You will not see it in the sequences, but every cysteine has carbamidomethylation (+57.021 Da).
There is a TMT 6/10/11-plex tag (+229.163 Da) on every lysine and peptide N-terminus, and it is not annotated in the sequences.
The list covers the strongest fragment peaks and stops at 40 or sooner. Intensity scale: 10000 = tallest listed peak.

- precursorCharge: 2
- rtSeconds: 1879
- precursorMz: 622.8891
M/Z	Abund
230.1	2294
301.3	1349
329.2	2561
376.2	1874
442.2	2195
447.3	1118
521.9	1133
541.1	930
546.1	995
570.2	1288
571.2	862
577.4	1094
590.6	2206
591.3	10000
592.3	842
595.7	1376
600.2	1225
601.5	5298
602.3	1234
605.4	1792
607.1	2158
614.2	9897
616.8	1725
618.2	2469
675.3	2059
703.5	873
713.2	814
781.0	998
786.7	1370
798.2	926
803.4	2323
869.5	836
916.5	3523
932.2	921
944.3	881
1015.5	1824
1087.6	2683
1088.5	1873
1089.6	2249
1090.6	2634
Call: VLQNNAK
Confidence in the match: very likely, 95%
PTMs: only the fixed ones | Monoisotopic mass: 1243.7654 Da | Precursor error: -1.4 ppm | Species: Homo sapiens | Precursor neutral mass: 1243.764 Da | Residues whose order the peaks leave open: none
Ions assigned: 301.3 a1; 329.2 b1; 376.2 y1; 442.2 b2; 447.3 y2; 570.2 b3; 614.2 precursor-18^2+; 675.3 y4; 803.4 y5; 869.5 b6; 916.5 y6

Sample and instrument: The sample derives from Homo sapiens. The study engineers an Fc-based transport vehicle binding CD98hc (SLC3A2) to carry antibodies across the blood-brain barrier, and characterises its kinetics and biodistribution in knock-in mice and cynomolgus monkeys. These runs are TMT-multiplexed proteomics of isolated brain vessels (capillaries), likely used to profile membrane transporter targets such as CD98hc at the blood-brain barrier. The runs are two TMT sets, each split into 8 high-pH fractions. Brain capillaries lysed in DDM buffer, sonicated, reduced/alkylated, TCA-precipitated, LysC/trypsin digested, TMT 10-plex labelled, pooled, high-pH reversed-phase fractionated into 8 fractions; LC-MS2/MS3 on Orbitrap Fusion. Digestion enzyme: trypsin. The mass spectrometer used was Orbitrap Fusion, with CID as the fragmentation method. The fragment scans are low resolution (about ±0.5 m/z).